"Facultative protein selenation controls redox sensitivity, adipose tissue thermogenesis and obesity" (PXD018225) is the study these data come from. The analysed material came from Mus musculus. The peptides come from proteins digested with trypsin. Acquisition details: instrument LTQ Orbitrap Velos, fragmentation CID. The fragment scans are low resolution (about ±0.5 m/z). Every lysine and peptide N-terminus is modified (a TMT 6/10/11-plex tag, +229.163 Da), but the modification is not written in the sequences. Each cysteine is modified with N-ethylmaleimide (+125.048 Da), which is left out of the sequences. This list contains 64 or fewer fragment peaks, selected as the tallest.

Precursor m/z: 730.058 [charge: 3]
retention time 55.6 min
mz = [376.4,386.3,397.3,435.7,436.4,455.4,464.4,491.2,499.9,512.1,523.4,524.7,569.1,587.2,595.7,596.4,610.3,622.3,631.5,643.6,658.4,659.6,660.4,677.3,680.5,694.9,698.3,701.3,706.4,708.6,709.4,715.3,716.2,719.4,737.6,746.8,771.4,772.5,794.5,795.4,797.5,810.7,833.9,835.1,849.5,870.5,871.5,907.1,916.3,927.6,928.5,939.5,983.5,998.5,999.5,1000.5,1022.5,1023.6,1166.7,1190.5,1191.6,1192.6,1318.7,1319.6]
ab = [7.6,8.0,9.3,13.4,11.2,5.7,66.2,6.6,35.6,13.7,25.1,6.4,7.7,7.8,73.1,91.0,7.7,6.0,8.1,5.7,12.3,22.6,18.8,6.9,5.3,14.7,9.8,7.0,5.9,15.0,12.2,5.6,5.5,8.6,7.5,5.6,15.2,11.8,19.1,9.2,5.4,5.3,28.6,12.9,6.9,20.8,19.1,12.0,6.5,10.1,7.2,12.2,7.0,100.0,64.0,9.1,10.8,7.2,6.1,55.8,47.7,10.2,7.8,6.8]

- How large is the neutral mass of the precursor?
  First m/z − 1.00728, then × 3: 2187.152 Da.

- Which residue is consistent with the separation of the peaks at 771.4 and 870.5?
  The residue mass of valine (V) is 99.1, which matches the gap of 99.1.

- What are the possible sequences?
  NVGTGLVGAPACGDVM[Oxidation]K
Conf.: near certain

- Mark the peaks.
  {"998.5": "b9", "595.7": "y8^2", "464.4": "b8^2", "999.5": "b9 M+1", "1190.5": "y8", "1191.6": "y8 M+1", "499.9": "b9^2", "833.9": "b15^2", "523.4": "y2", "659.6": "y10^2", "870.5": "b7", "794.5": "y5 or y13^2", "771.4": "b6", "435.7": "b7^2", "658.4": "b5", "907.1": "b16^2", "1022.5": "y6", "927.6": "b8", "698.3": "b12^2", "719.4": "y4-H2O", "631.5": "y9^2", "1318.7": "y10", "376.4": "y1", "928.5": "b8 M+1", "1023.6": "y6 M+1", "1319.6": "y10 M+1", "1166.7": "b11", "622.3": "y3", "455.4": "b8-H2O^2"}

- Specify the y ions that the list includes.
  y1, y2, y3, y6, y8, y9 and y10.

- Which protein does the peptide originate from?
  Iron-sulfur cluster assembly enzyme ISCU (Iscu, Q9D7P6), residues 59 to 75.

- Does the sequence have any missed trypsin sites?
  There are none.